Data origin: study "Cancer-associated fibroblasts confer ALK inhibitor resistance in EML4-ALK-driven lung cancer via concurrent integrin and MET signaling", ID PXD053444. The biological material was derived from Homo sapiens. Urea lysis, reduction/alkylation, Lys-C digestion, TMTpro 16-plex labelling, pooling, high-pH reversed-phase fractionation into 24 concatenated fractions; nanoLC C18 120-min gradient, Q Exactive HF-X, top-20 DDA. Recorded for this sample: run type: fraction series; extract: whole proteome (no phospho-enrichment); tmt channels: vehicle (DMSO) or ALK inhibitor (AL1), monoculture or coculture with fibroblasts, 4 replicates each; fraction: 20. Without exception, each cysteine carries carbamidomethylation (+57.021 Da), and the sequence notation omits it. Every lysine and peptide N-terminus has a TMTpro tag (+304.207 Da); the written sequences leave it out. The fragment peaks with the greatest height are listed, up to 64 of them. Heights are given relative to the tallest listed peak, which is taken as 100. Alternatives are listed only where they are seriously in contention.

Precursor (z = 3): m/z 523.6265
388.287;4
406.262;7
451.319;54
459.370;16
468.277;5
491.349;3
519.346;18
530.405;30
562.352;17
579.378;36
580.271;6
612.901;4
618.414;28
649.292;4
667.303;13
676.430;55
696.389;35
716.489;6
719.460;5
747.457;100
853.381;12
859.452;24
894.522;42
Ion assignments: y1+ = 451.319, y2+ = 579.378, b3+ = 696.389, b4+ = 859.452, y2-NH3+ = 562.352, b1+ = 468.277
Possible identities:
1. YLDYMQK (prob. 99%)
Mods: only the fixed ones; Formula: C60[13C]14H115N11[15N]4O19S; Mass error: +0.7 ppm; Matched intensity: 33%; Cleavages seen: 5 of 6; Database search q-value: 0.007; Observed mass: 1567.858 Da